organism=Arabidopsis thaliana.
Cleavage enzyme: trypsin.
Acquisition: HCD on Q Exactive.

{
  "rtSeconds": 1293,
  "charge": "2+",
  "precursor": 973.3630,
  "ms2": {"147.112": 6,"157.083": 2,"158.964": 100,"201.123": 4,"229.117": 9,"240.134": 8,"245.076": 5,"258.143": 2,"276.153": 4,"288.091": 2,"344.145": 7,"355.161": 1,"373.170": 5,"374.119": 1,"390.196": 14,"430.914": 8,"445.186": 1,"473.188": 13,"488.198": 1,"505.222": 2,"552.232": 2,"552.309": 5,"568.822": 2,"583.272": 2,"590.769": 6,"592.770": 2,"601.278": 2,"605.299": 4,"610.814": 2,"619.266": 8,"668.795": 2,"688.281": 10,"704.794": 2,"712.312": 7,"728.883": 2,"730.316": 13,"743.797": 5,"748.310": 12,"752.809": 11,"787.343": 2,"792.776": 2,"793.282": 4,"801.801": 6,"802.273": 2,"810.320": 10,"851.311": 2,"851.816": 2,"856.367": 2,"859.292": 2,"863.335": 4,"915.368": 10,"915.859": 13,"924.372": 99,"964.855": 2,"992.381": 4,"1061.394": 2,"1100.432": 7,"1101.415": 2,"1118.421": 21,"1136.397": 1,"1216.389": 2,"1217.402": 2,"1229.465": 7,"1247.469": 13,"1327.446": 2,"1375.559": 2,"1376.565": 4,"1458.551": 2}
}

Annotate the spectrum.
y1 (147.112), y2 (276.153), y3 (390.196), y4 (505.222), y5 (619.266), y6 (748.310), y7 (863.335), y8 (992.381), y10 (1216.389), y13²⁺ (801.801), y14²⁺ (859.292), b2 (229.117), b3 (344.145), b4 (473.188), b5 (601.278), b6 (730.316), b7 (787.343), b11 (1327.446), y2-H2O (258.143), y3-NH3 (373.170), y4-NH3 (488.198), y9-H3PO4 (1061.394), y10-H3PO4 (1118.421), y11-H3PO4 (1247.469), y12-H3PO4 (1375.559), y12-H3PO4²⁺ (688.281), y13-H3PO4²⁺ (752.809), y13-H2O²⁺ (792.776), y13-NH3²⁺ (793.282), y14-H3PO4²⁺ (810.320), b5-H2O (583.272), b6-H2O (712.312), b8-H3PO4 (856.367), b10-H3PO4 (1100.432), b11-H3PO4 (1229.465), b13-H3PO4 (1458.551), b15-H3PO4²⁺ (851.311), a2 (201.123), precursor-H3PO4²⁺ (924.372), precursor-NH3²⁺ (964.855), internal ED (245.076), internal EDE (374.119), b15-H3PO4²⁺ M+1 (851.816), y10 M+1 (1217.402), y12-H3PO4 M+1 (1376.565)

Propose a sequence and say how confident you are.
1. VEDEKEGS[Phospho]EDENDNEK (high, 99%)

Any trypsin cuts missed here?
The sequence shows 1: after K5.